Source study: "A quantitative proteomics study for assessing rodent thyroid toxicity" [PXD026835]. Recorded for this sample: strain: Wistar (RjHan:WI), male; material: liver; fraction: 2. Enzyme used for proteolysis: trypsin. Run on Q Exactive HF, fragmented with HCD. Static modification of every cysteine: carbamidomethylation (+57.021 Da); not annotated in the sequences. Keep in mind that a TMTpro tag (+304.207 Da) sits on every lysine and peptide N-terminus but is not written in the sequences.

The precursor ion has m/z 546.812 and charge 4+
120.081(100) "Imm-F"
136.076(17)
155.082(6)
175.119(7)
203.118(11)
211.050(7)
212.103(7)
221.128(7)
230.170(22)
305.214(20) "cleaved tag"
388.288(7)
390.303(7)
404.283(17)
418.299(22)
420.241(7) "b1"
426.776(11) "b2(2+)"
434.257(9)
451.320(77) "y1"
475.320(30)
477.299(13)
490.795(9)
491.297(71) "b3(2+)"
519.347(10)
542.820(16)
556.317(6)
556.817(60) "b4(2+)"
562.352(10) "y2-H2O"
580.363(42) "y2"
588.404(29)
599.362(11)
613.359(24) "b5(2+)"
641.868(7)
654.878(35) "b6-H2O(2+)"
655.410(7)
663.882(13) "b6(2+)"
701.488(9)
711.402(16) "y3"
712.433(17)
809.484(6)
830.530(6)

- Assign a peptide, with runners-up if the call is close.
  DKEMLTFMEK [0.99]
Likely co-fragmented peptide: VAIIEPGGFK, charge 3, m/z 547.01; its peaks: 475.320 b2, 588.404 b3, 655.410 y3, 701.488 b4, 712.433 y4, 809.484 y5, 830.530 b5